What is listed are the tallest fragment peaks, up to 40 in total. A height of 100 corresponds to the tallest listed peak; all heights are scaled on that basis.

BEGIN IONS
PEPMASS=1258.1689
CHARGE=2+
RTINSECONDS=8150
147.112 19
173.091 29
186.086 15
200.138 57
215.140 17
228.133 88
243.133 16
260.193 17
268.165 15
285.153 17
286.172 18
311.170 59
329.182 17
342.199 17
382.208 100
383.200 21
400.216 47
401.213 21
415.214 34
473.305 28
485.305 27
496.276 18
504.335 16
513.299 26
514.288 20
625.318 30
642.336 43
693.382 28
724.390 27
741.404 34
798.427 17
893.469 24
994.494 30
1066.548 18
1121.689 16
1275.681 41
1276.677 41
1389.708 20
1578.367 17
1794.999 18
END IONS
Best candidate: NITALEVGQVTNPIATAEGYNVIK (very strong, 99%)
Theoretical neutral mass: 2514.3330 Da
Mass error: -3.9 ppm
Matched intensity: 87%
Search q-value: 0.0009
Precursor neutral mass: 2514.323 Da
Residues the ladder does not order: N1-I2, Q9-T11, P13-A15, A17-E18, G19-Y20, N21-V22
Explained peaks: 147.112 = y1+; 173.091 = internal-TA; 186.086 = internal-GQ; 200.138 = a2+; 215.140 = internal-IT; 228.133 = b2+; 243.133 = internal-LE; 260.193 = y2+; 268.165 = internal-ITA-H2O; 285.153 = internal-VGQ; 286.172 = internal-ITA; 311.170 = b3-H2O+; 329.182 = b3+; 342.199 = internal-LEV; 382.208 = b4-H2O+; 400.216 = b4+; 415.214 = internal-TALE; 473.305 = y4+; 485.305 = a5+; 496.276 = b5-NH3+; 513.299 = b5+; 625.318 = b6-NH3+; 642.336 = b6+; 693.382 = y6+; 724.390 = b7-NH3+; 741.404 = b7+; 798.427 = b8+; 893.469 = y8+; 994.494 = y9+; 1275.681 = y12+; 1276.677 = y12+ M+1; 1389.708 = y13+

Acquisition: The enzyme used for digestion was trypsin. Mass spectrometer: Q Exactive. Fragmentation method: HCD.